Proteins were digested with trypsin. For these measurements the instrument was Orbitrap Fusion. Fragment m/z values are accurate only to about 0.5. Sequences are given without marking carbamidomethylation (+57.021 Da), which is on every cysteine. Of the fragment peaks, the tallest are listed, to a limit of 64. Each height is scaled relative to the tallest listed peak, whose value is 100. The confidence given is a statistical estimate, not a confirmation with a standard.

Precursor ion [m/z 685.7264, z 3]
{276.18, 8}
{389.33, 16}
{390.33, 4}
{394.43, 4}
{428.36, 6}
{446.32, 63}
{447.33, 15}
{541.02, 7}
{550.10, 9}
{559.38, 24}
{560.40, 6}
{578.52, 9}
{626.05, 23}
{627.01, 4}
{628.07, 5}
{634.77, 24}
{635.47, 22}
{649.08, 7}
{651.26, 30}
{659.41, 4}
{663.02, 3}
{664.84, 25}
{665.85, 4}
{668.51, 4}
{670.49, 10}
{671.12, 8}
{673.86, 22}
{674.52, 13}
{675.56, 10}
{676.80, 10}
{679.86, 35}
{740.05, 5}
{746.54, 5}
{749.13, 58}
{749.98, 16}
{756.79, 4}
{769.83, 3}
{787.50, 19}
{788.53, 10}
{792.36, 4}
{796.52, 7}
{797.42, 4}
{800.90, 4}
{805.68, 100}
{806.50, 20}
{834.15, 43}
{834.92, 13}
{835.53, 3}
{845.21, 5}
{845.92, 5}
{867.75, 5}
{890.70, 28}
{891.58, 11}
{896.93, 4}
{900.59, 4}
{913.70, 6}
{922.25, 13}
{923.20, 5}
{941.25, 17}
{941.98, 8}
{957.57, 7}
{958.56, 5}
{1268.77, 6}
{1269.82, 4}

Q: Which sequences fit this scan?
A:
  LVLAHPYYPTLVELGLTR	98%

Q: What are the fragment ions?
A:
- y2, 276.18
- y3, 389.33
- y3 13C, 390.33
- y7++, 394.43
- y4-H2O, 428.36
- y4, 446.32
- y4 13C, 447.33
- y10++, 550.10
- y5, 559.38
- y5 13C, 560.40
- b10++, 578.52
- b11-H2O++, 626.05
- b11++, 634.77
- y6-H2O, 670.49
- precursor-H2O+++, 679.86
- b13-H2O++, 740.05
- b13++, 749.13
- y7, 787.50
- y7 13C, 788.53
- b14-H2O++, 796.52
- b14++, 805.68
- b15++, 834.15
- b16++, 890.70
- y8, 900.59
- y16++, 922.25
- b17++, 941.25
- b8, 957.57
- b8 13C, 958.56
- b11, 1268.77
- b11 13C, 1269.82

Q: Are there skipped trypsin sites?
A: There are none.

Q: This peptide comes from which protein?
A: Nickel ABC transporter substrate-binding protein (nikA, A0ABT5ULU8), residues 149 to 166 (other genes whose proteins hold it: 1).

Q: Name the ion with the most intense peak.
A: The ion b14++ accounts for m/z 805.68: the first 14 residues (LVLAHPYYPTLVEL), charge 2+.

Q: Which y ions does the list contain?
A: y2, y3, y4, y5, y7, y8, y10 and y16.